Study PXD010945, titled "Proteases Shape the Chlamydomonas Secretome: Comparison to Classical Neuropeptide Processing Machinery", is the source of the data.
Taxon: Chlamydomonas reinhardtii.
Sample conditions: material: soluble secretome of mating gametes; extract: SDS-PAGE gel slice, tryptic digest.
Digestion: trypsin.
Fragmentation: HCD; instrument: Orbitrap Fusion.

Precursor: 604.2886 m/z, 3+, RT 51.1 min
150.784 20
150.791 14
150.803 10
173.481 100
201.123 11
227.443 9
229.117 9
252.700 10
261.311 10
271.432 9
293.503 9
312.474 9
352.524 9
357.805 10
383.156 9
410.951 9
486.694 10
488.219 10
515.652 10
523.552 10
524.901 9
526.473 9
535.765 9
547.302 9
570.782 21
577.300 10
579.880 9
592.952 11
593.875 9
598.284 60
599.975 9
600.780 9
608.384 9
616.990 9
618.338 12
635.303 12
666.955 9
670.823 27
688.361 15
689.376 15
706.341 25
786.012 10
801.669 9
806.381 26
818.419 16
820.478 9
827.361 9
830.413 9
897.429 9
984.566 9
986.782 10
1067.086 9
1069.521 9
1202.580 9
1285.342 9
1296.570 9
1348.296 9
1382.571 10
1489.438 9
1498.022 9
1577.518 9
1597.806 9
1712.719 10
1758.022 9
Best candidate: QAAEAAEAGGHEAAAGMLR [almost certain, 99%]
Monoisotopic mass: 1809.8428 Da
Error: +0.6 ppm
Explained intensity: 30%
Bonds covered: 10 of 18
Protein's organism: Chlamydomonas reinhardtii
Annotated peaks: 598.284 prec-H2O^3, 670.823 y14^2, 806.381 y17^2, 706.341 y15^2, 570.782 y12^2, 818.419 y8, 689.376 y7, 635.303 y13^2, 618.338 y6, 488.219 b11-H2O^2, 547.302 y5, 1069.521 y11, 383.156 b4-NH3